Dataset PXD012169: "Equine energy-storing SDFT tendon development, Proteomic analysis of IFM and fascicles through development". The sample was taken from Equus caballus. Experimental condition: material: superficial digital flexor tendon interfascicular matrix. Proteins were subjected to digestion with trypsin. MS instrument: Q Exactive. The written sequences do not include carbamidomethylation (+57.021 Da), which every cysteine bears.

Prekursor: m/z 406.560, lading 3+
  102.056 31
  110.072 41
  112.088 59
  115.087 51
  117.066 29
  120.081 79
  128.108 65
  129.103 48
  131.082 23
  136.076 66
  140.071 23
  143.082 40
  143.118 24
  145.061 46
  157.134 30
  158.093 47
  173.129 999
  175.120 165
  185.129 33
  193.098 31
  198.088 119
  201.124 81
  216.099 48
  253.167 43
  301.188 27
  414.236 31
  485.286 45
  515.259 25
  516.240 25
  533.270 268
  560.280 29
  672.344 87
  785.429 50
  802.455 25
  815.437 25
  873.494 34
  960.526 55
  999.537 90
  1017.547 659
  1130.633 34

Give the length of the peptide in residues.
Its length is 12 residues.

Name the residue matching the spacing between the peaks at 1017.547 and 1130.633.
gap=113.086; residue=leucine or isoleucine (L/I); residue mass=113.084

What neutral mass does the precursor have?
The expression (m/z − 1.00728) × 3 evaluates to 1216.658 Da.

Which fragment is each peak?
112.09 imm. R-NH3, 117.07 internal GS-CO, 145.06 internal GS, 157.13 internal AL-CO, 158.09 y1-NH3, 173.13 a2, 175.12 y1, 185.13 internal AL, 198.09 internal GSA-H2O, 201.12 b2, 216.10 internal GSA, 515.26 y5-H2O, 516.24 y5-NH3, 533.27 y5, 672.34 y6-NH3, 785.43 y7-NH3, 802.46 y7, 873.49 y8, 960.53 y9, 999.54 y10-H2O, 1017.55 y10, 1130.63 y11

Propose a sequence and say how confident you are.
SLGSALRPSSSR
Reliability: confident

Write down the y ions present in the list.
y1, y5, y7, y8, y9, y10 and y11.

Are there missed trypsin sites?
No, none.

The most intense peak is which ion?
Peak m/z 173.129 -> a2: the first 2 residues (SL), charge 1+, minus CO.